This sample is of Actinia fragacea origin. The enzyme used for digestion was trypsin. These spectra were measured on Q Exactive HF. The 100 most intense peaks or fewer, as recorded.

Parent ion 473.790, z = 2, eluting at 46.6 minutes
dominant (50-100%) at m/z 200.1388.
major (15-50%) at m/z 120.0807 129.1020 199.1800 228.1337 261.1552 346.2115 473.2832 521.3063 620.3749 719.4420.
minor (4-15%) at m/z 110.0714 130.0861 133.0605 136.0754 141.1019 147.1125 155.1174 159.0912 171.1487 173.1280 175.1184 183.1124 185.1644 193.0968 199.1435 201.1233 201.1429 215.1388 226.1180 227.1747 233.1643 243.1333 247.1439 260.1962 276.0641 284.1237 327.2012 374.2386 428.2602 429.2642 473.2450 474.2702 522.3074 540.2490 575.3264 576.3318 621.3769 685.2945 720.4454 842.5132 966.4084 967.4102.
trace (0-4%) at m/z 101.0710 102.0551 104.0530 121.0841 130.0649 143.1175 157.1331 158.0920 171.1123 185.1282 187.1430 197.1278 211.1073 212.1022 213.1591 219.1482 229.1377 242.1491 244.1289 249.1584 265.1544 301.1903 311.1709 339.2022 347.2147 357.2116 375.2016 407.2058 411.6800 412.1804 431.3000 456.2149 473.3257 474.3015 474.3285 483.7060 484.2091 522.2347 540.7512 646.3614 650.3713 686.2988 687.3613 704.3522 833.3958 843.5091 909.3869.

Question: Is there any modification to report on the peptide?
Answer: No modification to report.

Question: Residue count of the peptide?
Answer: A total of 8 residues.

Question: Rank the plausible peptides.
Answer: NIVVFINK (99%)

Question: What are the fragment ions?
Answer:
ion	m/z
imm F	120.0807
imm F isotope	121.0841
y1-H2O+	129.1020
y1-NH3+	130.0861
y1+	147.1125
int(VV-CO)	171.1487
int(IV-CO)	185.1644
int(VV)	199.1435
a2+	200.1388
a2+ isotope	201.1429
b2-NH3+	211.1073
int(IV)	213.1591
int(VF-CO)	219.1482
b2+	228.1337
b2+ isotope	229.1377
y2-NH3+	244.1289
int(VF)	247.1439
y2+	261.1552
b3+	327.2012
int(VVF)	346.2115
int(VVF) isotope	347.2147
y3-NH3+	357.2116
y3+	374.2386
int(FIN)	375.2016
int(VFIN)	474.2702
y4+	521.3063
y4+ isotope	522.3074
y5+	620.3749
y5+ isotope	621.3769
y6+	719.4420
y6+ isotope	720.4454